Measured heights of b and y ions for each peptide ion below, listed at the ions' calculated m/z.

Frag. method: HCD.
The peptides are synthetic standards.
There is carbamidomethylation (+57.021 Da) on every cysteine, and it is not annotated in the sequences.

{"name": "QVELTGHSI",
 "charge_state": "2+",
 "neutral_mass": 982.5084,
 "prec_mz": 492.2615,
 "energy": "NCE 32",
 "data": {"110.071": [60, "Imm-H"],"132.102": [12, "y1"],"219.134": [21, "y2"],"228.134": [22, "b2"],"257.635": [5, "y5²⁺"],"356.193": [44, "y3"],"357.177": [10, "b3"],"413.214": [47, "y4"],"426.714": [23, "b8²⁺"],"428.232": [3, "y8²⁺"],"514.262": [100, "y5"],"627.346": [49, "y6"],"756.389": [66, "y7"],"852.421": [3, "b8"],"855.457": [8, "y8"]}}

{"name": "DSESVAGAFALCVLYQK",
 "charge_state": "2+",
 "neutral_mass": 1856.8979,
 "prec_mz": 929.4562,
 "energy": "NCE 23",
 "data": {"147.113": [7, "y1"],"275.171": [16, "y2"],"419.141": [8, "b4"],"438.235": [69, "y3"],"518.209": [18, "b5"],"551.319": [20, "y4"],"589.246": [28, "b6"],"646.268": [7, "b7"],"717.305": [22, "b8"],"810.418": [40, "y6"],"864.373": [21, "b9"],"923.502": [40, "y7"],"935.411": [22, "b10"],"994.539": [57, "y8"],"1141.607": [57, "y9"],"1212.645": [17, "y10"],"1269.666": [96, "y11"],"1307.594": [6, "b13"],"1340.703": [100, "y12"],"1420.678": [7, "b14"]}}

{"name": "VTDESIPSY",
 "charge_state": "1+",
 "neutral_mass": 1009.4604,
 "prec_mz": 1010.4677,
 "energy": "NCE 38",
 "data": {"182.081": [19, "y1"],"201.123": [75, "b2"],"269.113": [89, "y2"],"316.150": [48, "b3"],"366.166": [100, "y3"],"445.193": [20, "b4"],"479.250": [4, "y4"],"532.225": [11, "b5"],"645.309": [1, "b6"]}}